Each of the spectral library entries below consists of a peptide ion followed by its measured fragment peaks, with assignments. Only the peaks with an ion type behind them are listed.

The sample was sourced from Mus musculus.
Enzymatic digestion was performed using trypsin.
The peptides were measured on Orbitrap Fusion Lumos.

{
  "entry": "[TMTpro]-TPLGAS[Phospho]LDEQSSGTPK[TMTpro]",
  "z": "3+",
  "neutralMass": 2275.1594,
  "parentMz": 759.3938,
  "mz_values": [548.372,406.262,1041.589,616.398,451.319,673.420,926.562,305.214,813.478,706.441,880.505,793.471,744.456,688.431,1170.631,588.402,598.388,245.076,649.420,862.493,240.097,258.108,775.462],
  "intensity_values": [999,417,330,328,303,295,150,141,120,106,103,100,99,94,91,73,65,55,53,39,38,36,34],
  "ann": ["y2","b1","b8-H3PO4","b3","y1","b4","b7-H3PO4","cleaved tag","b6-H3PO4","y4","y6","y5","b5","y4-H2O","b9-H3PO4","a3","b3-H2O","int. DE","y3","y6-H2O","int. EQ-H2O","int. EQ","y5-H2O"]
}
P(correct): 99%

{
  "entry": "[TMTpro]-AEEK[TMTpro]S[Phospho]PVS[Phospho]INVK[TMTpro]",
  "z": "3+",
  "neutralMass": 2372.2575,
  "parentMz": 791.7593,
  "mz_values": [451.320,305.214,568.334,1042.656,376.251,664.431,348.256,846.536,550.389,505.293,759.100,777.515,666.392],
  "intensity_values": [999,694,456,273,204,190,180,167,146,129,118,111,106],
  "ann": ["y1","cleaved tag","b5-H3PO4++","y7-H3PO4","b1","y3","a1","y5-H3PO4","y2","b2","precursor-H3PO4+++","y4","b7-H3PO4++"]
}
P(correct): 99%

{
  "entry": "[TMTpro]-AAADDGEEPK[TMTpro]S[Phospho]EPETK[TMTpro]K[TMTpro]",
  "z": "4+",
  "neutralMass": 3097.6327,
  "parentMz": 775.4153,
  "mz_values": [1210.764,1063.485,748.379,1938.181,451.320,305.214,633.352,934.443,376.251,447.288,2253.284,1790.904,1408.828,1661.861,1339.807,518.325,1592.839,492.838,1035.491,348.256,805.401],
  "intensity_values": [999,950,679,675,652,578,524,506,453,345,338,295,254,238,176,175,166,163,160,151,131],
  "ann": ["y5","b8","b5","y9-H3PO4","y1","cleaved tag","b4","b7","b1","b2","y12-H3PO4","b12-H3PO4","y7-H3PO4","b11-H3PO4","y6","b3","b10","y3++","a8","a1","b6"]
}
P(correct): 99%

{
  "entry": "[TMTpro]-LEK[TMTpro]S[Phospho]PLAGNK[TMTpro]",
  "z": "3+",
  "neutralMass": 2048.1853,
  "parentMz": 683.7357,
  "mz_values": [451.320,1048.665,305.214,903.557,622.384,693.421,418.298,547.338,629.905,605.360,972.579],
  "intensity_values": [999,912,808,614,581,508,293,271,259,211,132],
  "ann": ["y1","b4-H3PO4","cleaved tag","y6","y3","y4","b1","b2","b6-H3PO4++","y3-NH3","y7-H3PO4"]
}
P(correct): 99%